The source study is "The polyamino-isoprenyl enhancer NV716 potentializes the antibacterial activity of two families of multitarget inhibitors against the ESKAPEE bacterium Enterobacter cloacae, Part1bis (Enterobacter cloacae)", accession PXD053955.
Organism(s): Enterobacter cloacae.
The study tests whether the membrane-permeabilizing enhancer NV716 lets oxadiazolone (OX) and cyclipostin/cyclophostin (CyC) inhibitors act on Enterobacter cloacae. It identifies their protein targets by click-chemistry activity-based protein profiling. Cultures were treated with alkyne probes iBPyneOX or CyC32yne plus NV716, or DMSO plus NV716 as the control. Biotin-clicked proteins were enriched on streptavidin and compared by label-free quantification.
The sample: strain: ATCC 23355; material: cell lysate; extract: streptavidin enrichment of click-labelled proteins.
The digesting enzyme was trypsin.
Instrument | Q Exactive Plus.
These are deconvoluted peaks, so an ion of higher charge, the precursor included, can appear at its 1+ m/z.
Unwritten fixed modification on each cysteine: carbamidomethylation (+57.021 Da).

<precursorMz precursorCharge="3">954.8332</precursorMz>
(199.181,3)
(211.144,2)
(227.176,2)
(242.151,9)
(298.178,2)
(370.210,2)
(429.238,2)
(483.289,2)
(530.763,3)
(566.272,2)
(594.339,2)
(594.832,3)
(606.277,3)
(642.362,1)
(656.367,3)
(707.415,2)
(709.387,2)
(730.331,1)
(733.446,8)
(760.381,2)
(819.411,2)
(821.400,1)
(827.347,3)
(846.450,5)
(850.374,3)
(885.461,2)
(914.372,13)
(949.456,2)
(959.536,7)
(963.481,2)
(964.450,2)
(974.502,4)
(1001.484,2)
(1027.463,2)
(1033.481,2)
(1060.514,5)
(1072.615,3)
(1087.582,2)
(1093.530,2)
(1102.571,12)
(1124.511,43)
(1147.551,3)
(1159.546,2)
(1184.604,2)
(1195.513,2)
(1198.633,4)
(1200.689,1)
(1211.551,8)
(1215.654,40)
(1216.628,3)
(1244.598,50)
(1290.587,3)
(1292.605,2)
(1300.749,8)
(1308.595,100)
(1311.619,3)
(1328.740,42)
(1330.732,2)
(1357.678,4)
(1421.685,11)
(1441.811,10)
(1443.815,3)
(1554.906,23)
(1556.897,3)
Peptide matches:
1) LQQLIHPGQEALILPSPISSEM(ox)SAMR 60%
2) LQQLIHPGQEALILPSPISSEMSAM(ox)R 35%
Measured neutral mass: 2861.478 Da
Assignments for the leading candidate: 1308.595 = y(12), 1244.598 = y(12)-CH4SO, 1124.511 = y(10), 1328.740 = b(12), 1215.654 = b(11), 1554.906 = b(14), 914.372 = y(8), 1421.685 = y(13), 1441.811 = b(13), 242.151 = b(2), 1300.749 = a(12), 733.446 = b(6), 1211.551 = y(11), 1060.514 = y(10)-CH4SO, 1198.633 = b(11)-NH3, 1357.678 = y(13)-CH4SO, 850.374 = y(8)-CH4SO, 199.181 = int. LI-CO, 1290.587 = y(12)-H2O, 606.277 = y(11) 2+, 1147.551 = y(11)-CH4SO, 827.347 = y(7), 656.367 = b(12)-NH3 2+, 227.176 = int. LI, 298.178 = int. LPS, 211.144 = int. LP, 1027.463 = y(9), 483.289 = b(4), 370.210 = b(3)